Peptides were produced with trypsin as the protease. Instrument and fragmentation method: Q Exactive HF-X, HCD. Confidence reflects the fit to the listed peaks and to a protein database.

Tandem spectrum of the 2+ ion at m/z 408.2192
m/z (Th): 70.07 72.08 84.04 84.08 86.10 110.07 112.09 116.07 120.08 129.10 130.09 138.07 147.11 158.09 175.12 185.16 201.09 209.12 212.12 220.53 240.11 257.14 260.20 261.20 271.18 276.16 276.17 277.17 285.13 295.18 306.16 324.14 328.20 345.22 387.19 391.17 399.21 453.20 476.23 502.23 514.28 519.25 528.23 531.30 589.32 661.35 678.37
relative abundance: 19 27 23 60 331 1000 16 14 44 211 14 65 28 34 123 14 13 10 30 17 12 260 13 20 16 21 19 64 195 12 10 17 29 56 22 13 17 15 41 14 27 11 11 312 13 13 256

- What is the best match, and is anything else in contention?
  RPNCGIR
Posterior probability: 90%

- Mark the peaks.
  y1+ 175.12, y3+ 345.22, b5+ 528.23, y1-NH3+ 158.09, y2-NH3+ 271.18, y3-NH3+ 328.20, b4-H2O+ 453.20, precursor-H2O++ 399.21, imm. P 70.07, imm. L/I 86.10, imm. R-NH3 112.09